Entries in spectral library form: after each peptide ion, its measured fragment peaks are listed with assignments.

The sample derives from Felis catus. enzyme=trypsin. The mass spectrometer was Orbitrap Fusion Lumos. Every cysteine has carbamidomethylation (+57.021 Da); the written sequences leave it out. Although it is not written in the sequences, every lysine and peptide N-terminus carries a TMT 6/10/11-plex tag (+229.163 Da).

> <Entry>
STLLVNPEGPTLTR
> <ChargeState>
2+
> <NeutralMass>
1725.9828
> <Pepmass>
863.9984
110.209; 7
110.266; 7
110.280; 7
114.483; 7
148.186; 7
148.203; 13
148.210; 19
148.219; 24
148.227; 40
148.246; 58
148.254; 40
148.263; 21
148.271; 13
148.279; 16
148.288; 8
148.328; 11
158.092; 12 = y1-NH3+
171.437; 8
171.699; 9
175.119; 24 = y1+
178.239; 19
182.921; 8
187.333; 11
222.152; 10
230.170; 100 = whole tag
245.701; 10
248.181; 13
256.129; 11 = GPT internal
258.493; 10
285.155; 20
291.679; 11
295.429; 10
301.243; 16
304.813; 10
317.202; 22 = b1+
329.239; 14
376.276; 24
395.525; 11
418.251; 35 = b2+
444.265; 25
479.725; 13
503.339; 21 = a3+
531.335; 39 = b3+
615.758; 11
617.746; 11
644.371; 37 = y6+
644.420; 52 = b4+
743.486; 38 = b5+
840.445; 15
841.981; 16
857.527; 51 = b6+
870.469; 36 = y8+
984.513; 33 = y9+
1051.898; 13
1059.192; 13
1083.592; 40 = y10+
1196.659; 30 = y11+
1283.617; 13
1309.743; 16 = y12+
1410.804; 16 = y13+
1569.855; 53
1591.293; 12
//
Estimated confidence: 99%